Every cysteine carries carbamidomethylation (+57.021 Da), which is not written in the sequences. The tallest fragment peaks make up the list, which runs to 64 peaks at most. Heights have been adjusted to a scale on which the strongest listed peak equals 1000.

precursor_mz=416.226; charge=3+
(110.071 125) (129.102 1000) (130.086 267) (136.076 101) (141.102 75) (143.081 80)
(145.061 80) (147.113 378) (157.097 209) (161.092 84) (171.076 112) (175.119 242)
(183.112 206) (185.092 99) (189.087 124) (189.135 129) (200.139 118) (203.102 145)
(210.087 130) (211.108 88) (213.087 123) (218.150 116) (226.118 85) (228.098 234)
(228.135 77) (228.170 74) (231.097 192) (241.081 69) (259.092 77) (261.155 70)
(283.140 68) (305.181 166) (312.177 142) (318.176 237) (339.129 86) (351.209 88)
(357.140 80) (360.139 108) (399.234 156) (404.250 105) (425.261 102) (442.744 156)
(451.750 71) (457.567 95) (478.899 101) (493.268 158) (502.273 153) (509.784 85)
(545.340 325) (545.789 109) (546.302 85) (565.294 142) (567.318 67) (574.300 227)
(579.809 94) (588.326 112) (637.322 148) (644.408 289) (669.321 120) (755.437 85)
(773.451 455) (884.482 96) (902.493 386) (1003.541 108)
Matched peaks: {"147.113": "y_1 +K", "261.155": "y_2 +N", "318.176": "y_3 +G", "545.340": "y_5 +KV", "644.408": "y_6 +V", "773.451": "y_7 +E", "902.493": "y_8 +E", "451.750": "y_8^2+", "1003.541": "y_9 +T", "502.273": "y_9^2+", "545.789": "y_10^2+ +S", "574.300": "y_11^2+ +G", "157.097": "b_2 +VG", "130.086": "y_1-NH3", "399.234": "y_4-H2O", "755.437": "y_7-H2O", "884.482": "y_8-H2O", "442.744": "y_8-H2O^2+", "493.268": "y_9-H2O^2+", "565.294": "y_11-H2O^2+", "226.118": "b_3-H2O", "129.102": "a_2", "145.061": "internal-GS", "161.092": "internal-ST-CO", "171.076": "internal-ST-H2O", "189.087": "internal-ST", "203.102": "internal-TE-CO", "213.087": "internal-TE-H2O", "228.170": "internal-VK", "231.097": "internal-TE", "241.081": "internal-EE-H2O", "259.092": "internal-EE", "360.139": "internal-TEE"}
Top candidate: VGSTEEVKVGNK (very strong, 99%)
Mods: none | Chemical formula: C52H91N15O20 | Monoisotopic mass: 1245.6565 Da | Matched intensity: 64% | Protein match: Septin-8 (SEPTIN8, Q92599) | Position in protein: 240-251 | Neutral mass: 1245.656 Da | Order taken from the database: K8-V9

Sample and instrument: The biological source of the sample is Homo sapiens. Recorded for this sample: clinical group: histologically normal; time: adult; material: frontal cortex; extract: basic reversed-phase peptide fractionation; method: basic reversed-phase fractionation, LTQ Orbitrap Elite; fraction: 06. Method used for fragmentation: HCD.